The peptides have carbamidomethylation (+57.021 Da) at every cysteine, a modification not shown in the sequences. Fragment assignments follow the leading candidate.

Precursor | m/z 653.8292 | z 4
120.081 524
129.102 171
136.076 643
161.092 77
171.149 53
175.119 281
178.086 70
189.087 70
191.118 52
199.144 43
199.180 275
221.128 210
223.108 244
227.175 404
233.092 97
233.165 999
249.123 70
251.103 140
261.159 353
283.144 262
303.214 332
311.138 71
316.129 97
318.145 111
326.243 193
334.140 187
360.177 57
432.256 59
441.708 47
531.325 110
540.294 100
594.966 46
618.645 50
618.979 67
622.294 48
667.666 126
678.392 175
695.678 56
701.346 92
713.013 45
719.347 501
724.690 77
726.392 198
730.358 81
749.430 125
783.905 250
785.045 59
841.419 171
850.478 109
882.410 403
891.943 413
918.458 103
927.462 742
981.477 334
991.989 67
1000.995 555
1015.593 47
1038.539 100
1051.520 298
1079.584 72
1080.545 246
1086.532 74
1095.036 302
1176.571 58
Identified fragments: 175.119 [y(1)+], 303.214 [y(2)+], 432.256 [y(3)+], 531.325 [y(4)+], 678.392 [y(5)+], 749.430 [y(6)+], 850.478 [y(7)+], 1038.539 [y(9)+], 726.392 [y(12)++], 783.905 [y(13)++], 841.419 [y(14)++], 891.943 [y(15)++], 594.966 [y(15)+++], 927.462 [y(16)++], 618.645 [y(16)+++], 1000.995 [y(17)++], 667.666 [y(17)+++], 1051.520 [y(18)++], 701.346 [y(18)+++], 1095.036 [y(19)++], 730.358 [y(19)+++], 1176.571 [y(20)++], 261.159 [b(2)+], 918.458 [y(16)-H2O++], 991.989 [y(17)-H2O++], 233.165 [a(2)+], 161.092 [int. ST-CO], 189.087 [int. ST], 221.128 [int. TF-CO], 223.108 [int. YS-CO], 233.092 [int. YS-H2O], 249.123 [int. TF], 251.103 [int. YS], 283.144 [int. FY-CO], 311.138 [int. FY], 120.081 [F immonium], 136.076 [Y immonium], 618.979 [y(16)+++ 13C]
Top hit: LFYSTFATDDRKEGMTAFVEKR (very high)
Theoretical neutral mass: 2611.2741 Da
Error: +5.2 ppm
Bonds covered: 17 of 21
Organism: Homo sapiens
Measured neutral mass: 2611.288 Da

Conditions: Taxon: Homo sapiens. Proteolytic enzyme: trypsin. Fragmented by HCD.